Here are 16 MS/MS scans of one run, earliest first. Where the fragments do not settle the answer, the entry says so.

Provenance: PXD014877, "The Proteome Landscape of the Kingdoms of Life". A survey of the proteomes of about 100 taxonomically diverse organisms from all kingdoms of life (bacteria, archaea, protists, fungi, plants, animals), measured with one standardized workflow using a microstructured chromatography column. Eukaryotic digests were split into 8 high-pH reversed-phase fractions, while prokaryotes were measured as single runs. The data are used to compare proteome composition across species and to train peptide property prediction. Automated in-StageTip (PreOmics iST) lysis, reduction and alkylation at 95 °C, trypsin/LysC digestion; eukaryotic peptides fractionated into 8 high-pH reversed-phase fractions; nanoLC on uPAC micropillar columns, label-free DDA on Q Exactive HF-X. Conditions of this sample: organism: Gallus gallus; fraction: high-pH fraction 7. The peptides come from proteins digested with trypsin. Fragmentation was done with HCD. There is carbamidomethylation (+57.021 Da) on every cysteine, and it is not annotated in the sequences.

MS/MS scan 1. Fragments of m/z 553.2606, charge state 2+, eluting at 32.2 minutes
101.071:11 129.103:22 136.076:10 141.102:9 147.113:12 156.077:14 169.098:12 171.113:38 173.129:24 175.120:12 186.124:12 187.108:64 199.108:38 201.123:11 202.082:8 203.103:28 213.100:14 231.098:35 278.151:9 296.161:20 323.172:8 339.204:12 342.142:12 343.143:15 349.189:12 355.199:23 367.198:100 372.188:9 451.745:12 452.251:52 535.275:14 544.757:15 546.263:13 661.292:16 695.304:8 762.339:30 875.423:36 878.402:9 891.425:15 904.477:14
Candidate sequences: {"TELTDANGER": "99%"}
Chemical formula: C43H72N14O20; Theoretical neutral mass: 1104.5047 Da; Mass error: +1.7 ppm; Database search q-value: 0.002; Order not shown by the fragments: T1-E2, A6-E9
Fragment matches:
101.071 11 ?
129.103 22 ?
136.076 10 ?
141.102 9 ?
147.113 12 ?
156.077 14 ?
169.098 12 ?
171.113 38 ?
173.129 24 ?
175.120 12 y1+
186.124 12 ?
187.108 64 ?
199.108 38 ?
201.123 11 ?
202.082 8 ?
203.103 28 a2+
213.100 14 ?
231.098 35 b2+
278.151 9 ?
296.161 20 ?
323.172 8 ?
339.204 12 ?
342.142 12 ?
343.143 15 ?
349.189 12 ?
355.199 23 ?
367.198 100 ?
372.188 9 ?
451.745 12 ?
452.251 52 ?
535.275 14 ?
544.757 15 ?
546.263 13 y5+
661.292 16 y6+
695.304 8 ?
762.339 30 y7+
875.423 36 y8+
878.402 9 ?
891.425 15 ?
904.477 14 ?

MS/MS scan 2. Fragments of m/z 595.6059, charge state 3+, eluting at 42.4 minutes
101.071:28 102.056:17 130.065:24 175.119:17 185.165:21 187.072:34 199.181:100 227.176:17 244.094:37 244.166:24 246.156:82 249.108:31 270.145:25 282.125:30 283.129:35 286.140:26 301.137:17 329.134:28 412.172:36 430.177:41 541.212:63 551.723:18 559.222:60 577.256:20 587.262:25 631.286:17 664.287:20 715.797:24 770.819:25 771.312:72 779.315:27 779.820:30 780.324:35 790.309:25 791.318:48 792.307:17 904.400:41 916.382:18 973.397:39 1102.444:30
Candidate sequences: {"IIQDNVEGHDSSEDAR": "99%"}
Chemical formula: C71H113N23O31; Theoretical neutral mass: 1783.7973 Da; Mass error: -0.8 ppm; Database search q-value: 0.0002; Protein match: RNA exonuclease 1 homolog (REXO1, A0A8V1AIJ8); Protein's organism: Gallus gallus; Order not shown by the fragments: D4-V6, S12-D14
Fragment matches:
101.071 28 imm(Q)
102.056 17 imm(E)
130.065 24 ?
175.119 17 y1+
185.165 21 ?
187.072 34 int EG
199.181 100 a2+
227.176 17 b2+
244.094 37 int QD
244.166 24 ?
246.156 82 y2+
249.108 31 ?
270.145 25 ?
282.125 30 ?
283.129 35 ?
286.140 26 int VEG
301.137 17 ?
329.134 28 ?
412.172 36 ?
430.177 41 ?
541.212 63 ?
551.723 18 y10++
559.222 60 ?
577.256 20 y5+
587.262 25 ?
631.286 17 ?
664.287 20 y6+
715.797 24 y13++
770.819 25 y14-H2O++
771.312 72 y14-NH3++
779.315 27 y7+
779.820 30 y14++
780.324 35 y14++ iso1
790.309 25 ?
791.318 48 ?
792.307 17 ?
904.400 41 ?
916.382 18 y8+
973.397 39 y9+
1102.444 30 y10+

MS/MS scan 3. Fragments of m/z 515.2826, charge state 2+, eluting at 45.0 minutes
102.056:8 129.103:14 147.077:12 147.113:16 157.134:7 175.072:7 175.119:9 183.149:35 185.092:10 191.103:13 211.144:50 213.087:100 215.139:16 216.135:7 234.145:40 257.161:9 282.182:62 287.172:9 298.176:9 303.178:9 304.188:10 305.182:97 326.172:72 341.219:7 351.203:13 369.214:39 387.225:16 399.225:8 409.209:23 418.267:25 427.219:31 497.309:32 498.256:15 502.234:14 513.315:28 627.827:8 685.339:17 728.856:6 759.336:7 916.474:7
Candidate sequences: {"IAQNVEEVK": "70%", "SEIANPLASK": "10%"}
Another sequence also explains some of the peaks.
Fragment matches, taking the likeliest candidate:
102.056 8 imm(E)
129.103 14 y1-H2O+
147.077 12 ?
147.113 16 y1+
157.134 7 a2+
175.072 7 ?
175.119 9 ?
183.149 35 ?
185.092 10 ?
191.103 13 ?
211.144 50 ?
213.087 100 ?
215.139 16 ?
216.135 7 ?
234.145 40 ?
257.161 9 ?
282.182 62 ?
287.172 9 ?
298.176 9 ?
303.178 9 ?
304.188 10 ?
305.182 97 ?
326.172 72 ?
341.219 7 ?
351.203 13 ?
369.214 39 ?
387.225 16 ?
399.225 8 ?
409.209 23 ?
418.267 25 ?
427.219 31 ?
497.309 32 ?
498.256 15 ?
502.234 14 ?
513.315 28 ?
627.827 8 ?
685.339 17 ?
728.856 6 ?
759.336 7 ?
916.474 7 y8+

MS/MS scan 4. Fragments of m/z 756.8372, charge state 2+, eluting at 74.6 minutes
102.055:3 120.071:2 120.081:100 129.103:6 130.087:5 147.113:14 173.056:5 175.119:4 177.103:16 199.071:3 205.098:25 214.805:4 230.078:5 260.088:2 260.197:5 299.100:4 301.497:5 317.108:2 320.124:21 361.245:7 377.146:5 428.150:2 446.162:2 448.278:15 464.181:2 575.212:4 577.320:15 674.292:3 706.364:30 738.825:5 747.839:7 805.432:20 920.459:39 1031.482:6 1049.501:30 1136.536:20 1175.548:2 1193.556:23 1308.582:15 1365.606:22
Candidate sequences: {"FGDGSEDVEESTLK": "99%"}
Chemical formula: C63H97N15O28; Theoretical neutral mass: 1511.6627 Da; Mass error: -1.9 ppm; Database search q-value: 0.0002; Protein match: Mitogen-activated protein kinase kinase kinase kinase (MAP4K5, A0A8V0ZA45); Protein's organism: Gallus gallus; Order not shown by the fragments: none
Fragment matches:
102.055 3 imm(E)
120.071 2 ?
120.081 100 imm(F)
129.103 6 y1-H2O+
130.087 5 y1-NH3+
147.113 14 y1+
173.056 5 int GD
175.119 4 ?
177.103 16 a2+
199.071 3 ?
205.098 25 b2+
214.805 4 ?
230.078 5 int GDG
260.088 2 int DGS
260.197 5 y2+
299.100 4 ?
301.497 5 ?
317.108 2 int GDGS
320.124 21 b3+
361.245 7 y3+
377.146 5 b4+
428.150 2 ?
446.162 2 ?
448.278 15 y4+
464.181 2 b5+
575.212 4 b6-H2O+
577.320 15 y5+
674.292 3 ?
706.364 30 y6+
738.825 5 ?
747.839 7 p-H2O++
805.432 20 y7+
920.459 39 y8+
1031.482 6 y9-H2O+
1049.501 30 y9+
1136.536 20 y10+
1175.548 2 y11-H2O+
1193.556 23 y11+
1308.582 15 y12+
1365.606 22 y13+

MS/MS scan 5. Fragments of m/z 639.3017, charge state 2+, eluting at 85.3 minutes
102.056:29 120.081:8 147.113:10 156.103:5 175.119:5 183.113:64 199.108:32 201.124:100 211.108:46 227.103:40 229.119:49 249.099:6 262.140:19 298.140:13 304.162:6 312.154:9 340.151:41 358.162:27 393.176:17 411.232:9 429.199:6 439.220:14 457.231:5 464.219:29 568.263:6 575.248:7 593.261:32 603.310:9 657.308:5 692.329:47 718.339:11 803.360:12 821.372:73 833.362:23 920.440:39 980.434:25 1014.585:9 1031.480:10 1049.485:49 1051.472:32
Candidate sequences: {"EVEVEVEAMDK": "99%"}
Chemical formula: C53H88N12O22S; Theoretical neutral mass: 1276.5857 Da; Mass error: +2.5 ppm; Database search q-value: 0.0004; Protein match: Staphylococcal nuclease domain-containing protein 1 (Q90XD9); Protein's organism: Gallus gallus; Order not shown by the fragments: E1-V2, A8-M9
Fragment matches:
102.056 29 a1+
120.081 8 ?
147.113 10 y1+
156.103 5 ?
175.119 5 ?
183.113 64 ?
199.108 32 ?
201.124 100 a2+
211.108 46 b2-H2O+
227.103 40 ?
229.119 49 b2+
249.099 6 ?
262.140 19 y2+
298.140 13 ?
304.162 6 ?
312.154 9 ?
340.151 41 b3-H2O+
358.162 27 b3+
393.176 17 ?
411.232 9 ?
429.199 6 int EVEA
439.220 14 b4-H2O+
457.231 5 b4+
464.219 29 y4+
568.263 6 b5-H2O+
575.248 7 y5-H2O+
593.261 32 y5+
603.310 9 ?
657.308 5 ?
692.329 47 y6+
718.339 11 ?
803.360 12 y7-H2O+
821.372 73 y7+
833.362 23 ?
920.440 39 y8+
980.434 25 ?
1014.585 9 ?
1031.480 10 y9-H2O+
1049.485 49 y9+
1051.472 32 ?

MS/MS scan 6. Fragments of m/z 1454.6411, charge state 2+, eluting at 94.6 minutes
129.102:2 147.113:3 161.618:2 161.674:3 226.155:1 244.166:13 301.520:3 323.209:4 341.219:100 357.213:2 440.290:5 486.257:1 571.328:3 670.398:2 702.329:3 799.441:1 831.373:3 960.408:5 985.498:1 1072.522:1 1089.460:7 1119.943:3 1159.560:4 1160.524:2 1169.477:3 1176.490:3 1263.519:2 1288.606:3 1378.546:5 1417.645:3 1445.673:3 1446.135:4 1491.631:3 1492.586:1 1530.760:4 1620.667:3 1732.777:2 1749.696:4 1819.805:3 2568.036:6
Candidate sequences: {"KVEESEEEESSDLEESSGEEVMVPPK": "99%"}
Chemical formula: C119H190N28O54S; Theoretical neutral mass: 2907.2703 Da; Mass error: -0.9 ppm; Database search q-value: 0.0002; Protein match: Nucleolin (NCL, P15771); Protein's organism: Gallus gallus; Order not shown by the fragments: K1-E3, S5-E6, G18-E19
Fragment matches:
129.102 2 y1-H2O+
147.113 3 y1+
161.618 2 ?
161.674 3 ?
226.155 1 y2-H2O+
244.166 13 y2+
301.520 3 ?
323.209 4 y3-H2O+
341.219 100 y3+
357.213 2 b3+
440.290 5 y4+
486.257 1 b4+
571.328 3 y5+
670.398 2 y6+
702.329 3 b6+
799.441 1 y7+
831.373 3 b7+
960.408 5 b8+
985.498 1 y9+
1072.522 1 y10+
1089.460 7 b9+
1119.943 3 b20++
1159.560 4 y11+
1160.524 2 ?
1169.477 3 b21++
1176.490 3 b10+
1263.519 2 b11+
1288.606 3 y12+
1378.546 5 b12+
1417.645 3 y13+
1445.673 3 ?
1446.135 4 p-NH3++
1491.631 3 b13+
1492.586 1 ?
1530.760 4 y14+
1620.667 3 b14+
1732.777 2 y16+
1749.696 4 b15+
1819.805 3 y17+
2568.036 6 b23+

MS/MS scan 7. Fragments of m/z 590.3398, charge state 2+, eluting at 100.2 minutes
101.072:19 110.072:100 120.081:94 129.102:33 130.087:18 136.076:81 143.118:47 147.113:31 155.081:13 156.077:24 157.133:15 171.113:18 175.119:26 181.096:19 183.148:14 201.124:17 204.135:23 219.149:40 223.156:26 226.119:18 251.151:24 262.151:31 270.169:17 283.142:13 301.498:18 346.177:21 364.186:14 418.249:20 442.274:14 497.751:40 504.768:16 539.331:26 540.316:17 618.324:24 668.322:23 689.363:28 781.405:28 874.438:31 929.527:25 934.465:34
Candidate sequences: {"HLEAVLEQIK": "60%"}
Fragment matches:
101.072 19 imm(Q)
110.072 100 imm(H)
120.081 94 ?
129.102 33 y1-H2O+
130.087 18 y1-NH3+
136.076 81 ?
143.118 47 ?
147.113 31 y1+
155.081 13 ?
156.077 24 ?
157.133 15 ?
171.113 18 ?
175.119 26 ?
181.096 19 ?
183.148 14 ?
201.124 17 ?
204.135 23 ?
219.149 40 ?
223.156 26 a2+
226.119 18 ?
251.151 24 b2+
262.151 31 ?
270.169 17 ?
283.142 13 ?
301.498 18 ?
346.177 21 ?
364.186 14 ?
418.249 20 ?
442.274 14 ?
497.751 40 ?
504.768 16 ?
539.331 26 ?
540.316 17 ?
618.324 24 ?
668.322 23 ?
689.363 28 ?
781.405 28 ?
874.438 31 ?
929.527 25 y8+
934.465 34 ?
Probable co-eluting peptide: LM[+15.9949]HQAALLGQALQDSR (3+), giving y1+ 175.119, y2+ 262.151, y5+ 618.324, b6+ 668.322, y6+ 689.363, b7+ 781.405, y8+ 874.438

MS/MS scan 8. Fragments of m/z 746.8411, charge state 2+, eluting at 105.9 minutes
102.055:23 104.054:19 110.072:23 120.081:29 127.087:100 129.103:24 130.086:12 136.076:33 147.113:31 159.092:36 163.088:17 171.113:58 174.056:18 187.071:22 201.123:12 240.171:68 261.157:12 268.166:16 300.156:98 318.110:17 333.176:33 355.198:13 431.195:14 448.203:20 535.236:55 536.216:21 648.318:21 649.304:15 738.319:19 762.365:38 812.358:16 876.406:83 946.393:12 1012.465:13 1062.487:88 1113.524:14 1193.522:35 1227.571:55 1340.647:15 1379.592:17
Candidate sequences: {"LGEMWNNLSDGEK": "99%"}
Chemical formula: C63H97N17O23S; Theoretical neutral mass: 1491.6664 Da; Mass error: +0.8 ppm; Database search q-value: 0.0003; Protein match: High mobility group protein B3 (HMGB3, P40618); Protein's organism: Gallus gallus; Order not shown by the fragments: G11-E12
Fragment matches:
102.055 23 imm(E)
104.054 19 imm(M)
110.072 23 ?
120.081 29 ?
127.087 100 ?
129.103 24 y1-H2O+
130.086 12 y1-NH3+
136.076 33 ?
147.113 31 y1+
159.092 36 imm(W)
163.088 17 ?
171.113 58 b2+
174.056 18 ?
187.071 22 int GE
201.123 12 int LS
240.171 68 ?
261.157 12 ?
268.166 16 ?
300.156 98 b3+
318.110 17 int GEM
333.176 33 y3+
355.198 13 ?
431.195 14 b4+
448.203 20 y4+
535.236 55 y5+
536.216 21 ?
648.318 21 y6+
649.304 15 ?
738.319 19 p-NH3++
762.365 38 y7+
812.358 16 ?
876.406 83 y8+
946.393 12 ?
1012.465 13 ?
1062.487 88 y9+
1113.524 14 ?
1193.522 35 y10+
1227.571 55 ?
1340.647 15 ?
1379.592 17 y12+

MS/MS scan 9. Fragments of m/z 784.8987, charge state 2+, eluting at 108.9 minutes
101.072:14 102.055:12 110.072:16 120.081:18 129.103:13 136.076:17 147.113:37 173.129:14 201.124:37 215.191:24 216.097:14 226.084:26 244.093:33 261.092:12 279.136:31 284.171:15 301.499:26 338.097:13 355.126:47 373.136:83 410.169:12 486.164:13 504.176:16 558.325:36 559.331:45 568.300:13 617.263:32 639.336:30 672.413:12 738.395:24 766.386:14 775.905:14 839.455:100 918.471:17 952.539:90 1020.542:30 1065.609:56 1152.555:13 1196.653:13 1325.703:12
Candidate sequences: {"ENEMLITVAHFHK": "99%"}
Chemical formula: C70H109N19O20S; Theoretical neutral mass: 1567.7817 Da; Mass error: +0.7 ppm; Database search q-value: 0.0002; Order not shown by the fragments: E1-N2, T7-V8, H10-F11
Fragment matches:
101.072 14 ?
102.055 12 a1+
110.072 16 imm(H)
120.081 18 imm(F)
129.103 13 y1-H2O+
136.076 17 ?
147.113 37 y1+
173.129 14 int TV-CO
201.124 37 int TV
215.191 24 ?
216.097 14 a2+
226.084 26 b2-H2O+
244.093 33 b2+
261.092 12 int EM
279.136 31 ?
284.171 15 y2+
301.499 26 ?
338.097 13 ?
355.126 47 b3-H2O+
373.136 83 b3+
410.169 12 ?
486.164 13 b4-H2O+
504.176 16 b4+
558.325 36 ?
559.331 45 ?
568.300 13 y4+
617.263 32 b5+
639.336 30 y5+
672.413 12 ?
738.395 24 ?
766.386 14 ?
775.905 14 ?
839.455 100 y7+
918.471 17 ?
952.539 90 y8+
1020.542 30 ?
1065.609 56 ?
1152.555 13 ?
1196.653 13 y10+
1325.703 12 y11+

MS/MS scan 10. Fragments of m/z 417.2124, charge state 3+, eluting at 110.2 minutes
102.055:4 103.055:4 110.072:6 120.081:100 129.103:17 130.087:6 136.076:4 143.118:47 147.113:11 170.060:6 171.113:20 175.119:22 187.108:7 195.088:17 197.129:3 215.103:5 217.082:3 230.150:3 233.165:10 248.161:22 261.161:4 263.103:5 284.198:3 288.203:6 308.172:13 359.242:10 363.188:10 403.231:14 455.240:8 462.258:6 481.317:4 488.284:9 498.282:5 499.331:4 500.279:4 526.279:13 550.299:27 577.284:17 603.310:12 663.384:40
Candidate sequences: {"GHIFAFDVDTK": "99%"}
Chemical formula: C58H84N14O17; Theoretical neutral mass: 1248.6139 Da; Mass error: +1.2 ppm; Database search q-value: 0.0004; Protein match: 28S rRNA (cytosine-C(5))-methyltransferase (NSUN5, A0A8V1AML9); Protein's organism: Gallus gallus; Order not shown by the fragments: G1-H2
Fragment matches:
102.055 4 ?
103.055 4 ?
110.072 6 imm(H)
120.081 100 imm(F)
129.103 17 y1-H2O+
130.087 6 y1-NH3+
136.076 4 ?
143.118 47 ?
147.113 11 y1+
170.060 6 ?
171.113 20 ?
175.119 22 ?
187.108 7 int DV-CO
195.088 17 b2+
197.129 3 ?
215.103 5 int DV
217.082 3 int DT
230.150 3 y2-H2O+
233.165 10 int IF-CO
248.161 22 y2+
261.161 4 int IF
263.103 5 int FD
284.198 3 ?
288.203 6 ?
308.172 13 b3+
359.242 10 ?
363.188 10 y3+
403.231 14 ?
455.240 8 b4+
462.258 6 y4+
481.317 4 ?
488.284 9 ?
498.282 5 a5+
499.331 4 ?
500.279 4 ?
526.279 13 b5+
550.299 27 ?
577.284 17 y5+
603.310 12 ?
663.384 40 ?

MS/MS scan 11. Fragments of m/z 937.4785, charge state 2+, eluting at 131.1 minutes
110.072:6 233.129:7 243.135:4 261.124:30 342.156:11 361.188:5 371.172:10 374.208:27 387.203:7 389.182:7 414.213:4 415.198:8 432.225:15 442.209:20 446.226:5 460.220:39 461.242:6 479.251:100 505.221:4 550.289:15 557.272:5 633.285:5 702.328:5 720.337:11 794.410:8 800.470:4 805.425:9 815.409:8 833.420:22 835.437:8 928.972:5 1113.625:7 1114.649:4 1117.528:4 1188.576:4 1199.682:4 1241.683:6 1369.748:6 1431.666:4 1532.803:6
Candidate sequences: {"FGHYQQAELALQEAIR": "90%"}
Chemical formula: C84H128N24O25; Theoretical neutral mass: 1872.9482 Da; Mass error: -3.1 ppm; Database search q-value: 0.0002; Order not shown by the fragments: F1-G2, A7-L9, A10-R16
Fragment matches:
110.072 6 imm(H)
233.129 7 ?
243.135 4 ?
261.124 30 ?
342.156 11 b3+
361.188 5 ?
371.172 10 ?
374.208 27 ?
387.203 7 ?
389.182 7 ?
414.213 4 ?
415.198 8 ?
432.225 15 ?
442.209 20 ?
446.226 5 ?
460.220 39 ?
461.242 6 ?
479.251 100 ?
505.221 4 b4+
550.289 15 ?
557.272 5 ?
633.285 5 b5+
702.328 5 ?
720.337 11 ?
794.410 8 ?
800.470 4 y7+
805.425 9 ?
815.409 8 ?
833.420 22 ?
835.437 8 y14++
928.972 5 p-NH3++
1113.625 7 y10+
1114.649 4 ?
1117.528 4 ?
1188.576 4 ?
1199.682 4 ?
1241.683 6 y11+
1369.748 6 y12+
1431.666 4 ?
1532.803 6 y13+

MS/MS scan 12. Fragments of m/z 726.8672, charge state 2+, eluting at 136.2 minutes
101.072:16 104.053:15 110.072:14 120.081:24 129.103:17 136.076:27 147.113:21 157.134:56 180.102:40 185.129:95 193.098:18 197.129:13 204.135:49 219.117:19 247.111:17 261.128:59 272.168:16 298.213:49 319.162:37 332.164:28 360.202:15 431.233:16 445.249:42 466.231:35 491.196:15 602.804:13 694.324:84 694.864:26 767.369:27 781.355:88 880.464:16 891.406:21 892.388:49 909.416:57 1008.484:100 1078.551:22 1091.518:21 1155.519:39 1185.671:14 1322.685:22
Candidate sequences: {"LALM[+15.9949]VQSPMFDGK": "99%"}
Chemical formula: C64H105N15O19S2; Theoretical neutral mass: 1451.7153 Da; Mass error: +3.2 ppm; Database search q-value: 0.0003; Protein match: Poly [ADP-ribose] polymerase 1 (PARP1, P26446); Protein's organism: Gallus gallus; Order not shown by the fragments: L1-A2, P8-M9
Fragment matches:
101.072 16 imm(Q)
104.053 15 imm(M)
110.072 14 ?
120.081 24 imm(F)
129.103 17 y1-H2O+
136.076 27 ?
147.113 21 y1+
157.134 56 a2+
180.102 40 ?
185.129 95 b2+
193.098 18 ?
197.129 13 ?
204.135 49 y2+
219.117 19 int M[+15.9949]V-CO
247.111 17 int M[+15.9949]V
261.128 59 int LM[+15.9949]
272.168 16 ?
298.213 49 b3+
319.162 37 y3+
332.164 28 int ALM[+15.9949]
360.202 15 ?
431.233 16 int ALM[+15.9949]V
445.249 42 b4+
466.231 35 y4+
491.196 15 int PMFD
602.804 13 ?
694.324 84 y6+
694.864 26 p-CH4SO++
767.369 27 ?
781.355 88 y7+
880.464 16 ?
891.406 21 y8-H2O+
892.388 49 y8-NH3+
909.416 57 y8+
1008.484 100 y9+
1078.551 22 ?
1091.518 21 y10-CH4SO+
1155.519 39 y10+
1185.671 14 ?
1322.685 22 ?

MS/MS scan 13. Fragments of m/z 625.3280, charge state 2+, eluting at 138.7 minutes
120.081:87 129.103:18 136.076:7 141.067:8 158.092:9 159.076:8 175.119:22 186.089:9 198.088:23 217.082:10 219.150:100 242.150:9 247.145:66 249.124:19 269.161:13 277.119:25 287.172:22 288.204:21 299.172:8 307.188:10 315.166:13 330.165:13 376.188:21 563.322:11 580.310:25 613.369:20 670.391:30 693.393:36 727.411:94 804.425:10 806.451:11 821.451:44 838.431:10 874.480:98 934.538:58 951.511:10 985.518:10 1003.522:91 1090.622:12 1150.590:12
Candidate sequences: {"VFEFGGPEVLR": "90%"}
Chemical formula: C59H88N14O16; Theoretical neutral mass: 1248.6503 Da; Mass error: -7.1 ppm; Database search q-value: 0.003; Order not shown by the fragments: P7-V9
Fragment matches:
120.081 87 imm(F)
129.103 18 ?
136.076 7 ?
141.067 8 ?
158.092 9 y1-NH3+
159.076 8 ?
175.119 22 y1+
186.089 9 ?
198.088 23 ?
217.082 10 ?
219.150 100 a2+
242.150 9 ?
247.145 66 b2+
249.124 19 int FE-CO
269.161 13 ?
277.119 25 int FE
287.172 22 ?
288.204 21 y2+
299.172 8 ?
307.188 10 y5++
315.166 13 ?
330.165 13 ?
376.188 21 b3+
563.322 11 ?
580.310 25 ?
613.369 20 y5+
670.391 30 y6+
693.393 36 ?
727.411 94 y7+
804.425 10 ?
806.451 11 ?
821.451 44 ?
838.431 10 ?
874.480 98 y8+
934.538 58 ?
951.511 10 ?
985.518 10 y9-H2O+
1003.522 91 y9+
1090.622 12 ?
1150.590 12 y10+
Probable co-eluting peptide: GTGVLQLYELR (2+), giving b2+ 159.076, b4+ 315.166, y4+ 580.310, y5+ 693.393, y6+ 821.451, y7+ 934.538, y9+ 1090.622

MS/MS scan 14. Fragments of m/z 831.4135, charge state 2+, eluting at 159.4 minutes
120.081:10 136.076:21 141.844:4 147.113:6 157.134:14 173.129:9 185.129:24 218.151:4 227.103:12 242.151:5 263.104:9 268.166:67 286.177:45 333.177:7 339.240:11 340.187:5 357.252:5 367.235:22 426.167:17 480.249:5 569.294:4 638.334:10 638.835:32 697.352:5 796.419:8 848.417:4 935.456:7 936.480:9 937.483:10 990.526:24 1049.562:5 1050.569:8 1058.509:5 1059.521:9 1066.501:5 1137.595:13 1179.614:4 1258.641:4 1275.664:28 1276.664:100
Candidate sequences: {"FDYVFPENGLVAYK": "90%"}
Chemical formula: C81H112N16O22; Theoretical neutral mass: 1660.8137 Da; Mass error: -0.8 ppm; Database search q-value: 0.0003; Order not shown by the fragments: F1-D2, P6-Y13
Fragment matches:
120.081 10 imm(F)
136.076 21 imm(Y)
141.844 4 ?
147.113 6 y1+
157.134 14 ?
173.129 9 ?
185.129 24 ?
218.151 4 ?
227.103 12 ?
242.151 5 ?
263.104 9 b2+
268.166 67 ?
286.177 45 ?
333.177 7 ?
339.240 11 ?
340.187 5 ?
357.252 5 ?
367.235 22 ?
426.167 17 b3+
480.249 5 ?
569.294 4 ?
638.334 10 ?
638.835 32 ?
697.352 5 ?
796.419 8 ?
848.417 4 ?
935.456 7 ?
936.480 9 ?
937.483 10 ?
990.526 24 y9+
1049.562 5 ?
1050.569 8 ?
1058.509 5 ?
1059.521 9 ?
1066.501 5 ?
1137.595 13 y10+
1179.614 4 ?
1258.641 4 ?
1275.664 28 ?
1276.664 100 ?
Probable co-eluting peptide: ALTVPELTQQVFDAK (2+), giving b2+ 185.129, y2+ 218.151, b3+ 286.177, y3+ 333.177, y4+ 480.249, y8+ 936.480, y9+ 1049.562, y11+ 1275.664

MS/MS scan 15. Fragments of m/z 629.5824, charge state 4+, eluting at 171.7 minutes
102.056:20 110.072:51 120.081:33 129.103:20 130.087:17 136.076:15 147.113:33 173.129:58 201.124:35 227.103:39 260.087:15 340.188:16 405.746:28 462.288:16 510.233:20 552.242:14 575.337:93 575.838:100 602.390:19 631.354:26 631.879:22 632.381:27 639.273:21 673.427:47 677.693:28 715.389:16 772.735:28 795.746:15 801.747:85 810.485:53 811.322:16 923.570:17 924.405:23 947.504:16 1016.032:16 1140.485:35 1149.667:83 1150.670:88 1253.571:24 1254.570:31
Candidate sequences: {"ISGDIHEGDLSELPELHALTAGLK": "90%"}
Chemical formula: C110H179N29O38; Theoretical neutral mass: 2514.2966 Da; Mass error: +1.6 ppm; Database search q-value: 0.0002; Order not shown by the fragments: I1-S2, G3-D9, L10-E12, P14-E15, L19-L23
Fragment matches:
102.056 20 imm(E)
110.072 51 imm(H)
120.081 33 ?
129.103 20 y1-H2O+
130.087 17 y1-NH3+
136.076 15 ?
147.113 33 y1+
173.129 58 a2+
201.124 35 b2+
227.103 39 int PE
260.087 15 int SGD
340.188 16 int ELP
405.746 28 y8++
462.288 16 y9++
510.233 20 ?
552.242 14 ?
575.337 93 y11++
575.838 100 y11++ iso1
602.390 19 y6+
631.354 26 ?
631.879 22 y12++
632.381 27 y12++ iso1
639.273 21 ?
673.427 47 y7+
677.693 28 ?
715.389 16 ?
772.735 28 ?
795.746 15 ?
801.747 85 ?
810.485 53 y8+
811.322 16 ?
923.570 17 y9+
924.405 23 b9+
947.504 16 ?
1016.032 16 ?
1140.485 35 ?
1149.667 83 y11+
1150.670 88 y11+ iso1
1253.571 24 b12+
1254.570 31 b12+ iso1

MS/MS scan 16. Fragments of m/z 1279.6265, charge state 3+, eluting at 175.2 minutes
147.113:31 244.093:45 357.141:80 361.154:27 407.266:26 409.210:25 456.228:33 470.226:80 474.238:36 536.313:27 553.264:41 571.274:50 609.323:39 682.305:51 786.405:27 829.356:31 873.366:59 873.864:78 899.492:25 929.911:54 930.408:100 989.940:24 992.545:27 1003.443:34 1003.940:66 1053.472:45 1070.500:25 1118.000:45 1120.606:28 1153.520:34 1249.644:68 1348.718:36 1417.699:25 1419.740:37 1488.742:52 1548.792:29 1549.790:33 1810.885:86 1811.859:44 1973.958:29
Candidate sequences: {"AIPPQIVNGDHYCGDYELFVEAVEQNTLQEFLK": "90%"}
Chemical formula: C173H258N42O55S; Theoretical neutral mass: 3835.8403 Da; Mass error: +4.5 ppm; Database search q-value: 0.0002; Protein match: SH3 domain-binding glutamic acid-rich-like protein 3 (SH3BGRL3, A0A8V0YLT6); Protein's organism: Gallus gallus; Order not shown by the fragments: A1-V20, N26-Q29, F31-L32
Fragment matches:
147.113 31 y1+
244.093 45 ?
357.141 80 ?
361.154 27 ?
407.266 26 y3+
409.210 25 ?
456.228 33 ?
470.226 80 ?
474.238 36 ?
536.313 27 y4+
553.264 41 ?
571.274 50 ?
609.323 39 ?
682.305 51 ?
786.405 27 ?
829.356 31 ?
873.366 59 ?
873.864 78 ?
899.492 25 ?
929.911 54 ?
930.408 100 ?
989.940 24 ?
992.545 27 y8+
1003.443 34 ?
1003.940 66 ?
1053.472 45 ?
1070.500 25 ?
1118.000 45 ?
1120.606 28 y9+
1153.520 34 ?
1249.644 68 y10+
1348.718 36 y11+
1417.699 25 ?
1419.740 37 y12+
1488.742 52 ?
1548.792 29 y13+
1549.790 33 y13+ iso1
1810.885 86 ?
1811.859 44 ?
1973.958 29 ?